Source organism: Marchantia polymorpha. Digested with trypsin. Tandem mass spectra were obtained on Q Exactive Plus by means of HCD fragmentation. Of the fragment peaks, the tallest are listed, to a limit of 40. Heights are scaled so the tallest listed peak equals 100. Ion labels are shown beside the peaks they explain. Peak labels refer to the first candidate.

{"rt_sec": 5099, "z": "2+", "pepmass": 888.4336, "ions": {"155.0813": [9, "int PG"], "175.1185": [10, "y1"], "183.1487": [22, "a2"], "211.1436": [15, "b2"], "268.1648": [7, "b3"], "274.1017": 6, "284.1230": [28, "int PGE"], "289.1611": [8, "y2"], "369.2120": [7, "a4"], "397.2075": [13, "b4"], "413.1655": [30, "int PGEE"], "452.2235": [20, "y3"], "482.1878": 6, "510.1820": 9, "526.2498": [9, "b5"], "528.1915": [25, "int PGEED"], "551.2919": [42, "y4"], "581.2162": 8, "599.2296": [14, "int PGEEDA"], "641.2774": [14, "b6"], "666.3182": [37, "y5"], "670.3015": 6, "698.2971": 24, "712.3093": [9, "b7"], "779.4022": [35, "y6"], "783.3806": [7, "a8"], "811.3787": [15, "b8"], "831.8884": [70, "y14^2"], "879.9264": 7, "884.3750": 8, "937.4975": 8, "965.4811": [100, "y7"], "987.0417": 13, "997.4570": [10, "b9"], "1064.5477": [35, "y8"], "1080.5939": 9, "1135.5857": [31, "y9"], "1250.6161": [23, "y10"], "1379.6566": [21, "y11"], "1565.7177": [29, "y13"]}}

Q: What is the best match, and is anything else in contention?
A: LPGEEDAVWIDVYNR
How sure: confident, 99%

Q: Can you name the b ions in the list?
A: b2, b3, b4, b5, b6, b7, b8 and b9.

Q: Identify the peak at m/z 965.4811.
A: m/z 965.4811 is assigned as y7, that is, the last 7 residues (WIDVYNR), charge 1+.

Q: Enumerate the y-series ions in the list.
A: y1, y2, y3, y4, y5, y6, y7, y8, y9, y10, y11, y13 and y14.